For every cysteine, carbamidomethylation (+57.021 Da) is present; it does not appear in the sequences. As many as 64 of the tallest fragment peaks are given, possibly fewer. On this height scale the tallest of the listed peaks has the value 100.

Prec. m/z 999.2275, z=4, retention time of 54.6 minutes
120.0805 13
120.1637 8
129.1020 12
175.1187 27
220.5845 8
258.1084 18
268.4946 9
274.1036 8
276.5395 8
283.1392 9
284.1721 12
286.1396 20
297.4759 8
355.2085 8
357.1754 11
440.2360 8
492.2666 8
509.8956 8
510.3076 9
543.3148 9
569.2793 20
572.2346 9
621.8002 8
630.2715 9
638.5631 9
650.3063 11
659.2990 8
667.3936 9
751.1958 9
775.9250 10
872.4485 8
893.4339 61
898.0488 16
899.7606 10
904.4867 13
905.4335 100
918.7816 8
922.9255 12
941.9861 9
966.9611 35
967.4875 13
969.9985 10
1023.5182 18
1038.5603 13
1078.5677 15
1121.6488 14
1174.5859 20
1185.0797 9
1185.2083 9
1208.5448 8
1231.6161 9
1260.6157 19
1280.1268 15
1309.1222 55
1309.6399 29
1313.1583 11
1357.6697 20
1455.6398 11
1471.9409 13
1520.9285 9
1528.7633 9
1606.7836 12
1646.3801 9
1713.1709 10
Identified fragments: y1 = 175.1187; y3 = 440.2360; y4 = 569.2793; y14^2 = 893.4339; y15^2 = 966.9611; y16^2 = 1023.5182; y19^2 = 1174.5859; y21^2 = 1260.6157; y22^2 = 1309.1222; y23^2 = 1357.6697; y23^3 = 905.4335; b2 = 258.1084; b17^3 = 650.3063; b16-NH3^2 = 922.9255; internal-GDT = 274.1036; internal-PGDTNS = 572.2346; imm. F = 120.0805
Likeliest peptide: EQFYHKVNFSPPGDTNSLFPGTWYLERVDEQHR, 0.90
Formula: C182H257N49O54 | Monoisotopic mass: 3992.8870 Da | Intensity explained: 47% | Bond coverage: 11 of 32 | Protein: Hydroxymethylglutaryl-CoA synthase, mitochondrial (HMGCS2, P54868) | Protein's organism: Homo sapiens | Neutral mass: 3992.881 Da | Order not shown by the fragments: E1-Q2, F3-S10, G13-D14, T15-S17, P20-D29, Q31-H32

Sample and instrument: The sample was taken from Homo sapiens. Experimental condition: clinical group: histologically normal; time: fetal; material: liver; extract: basic reversed-phase peptide fractionation; method: basic reversed-phase fractionation, LTQ Orbitrap Elite; fraction: 01. The peptides result from digestion with trypsin. Ions fragmented via HCD.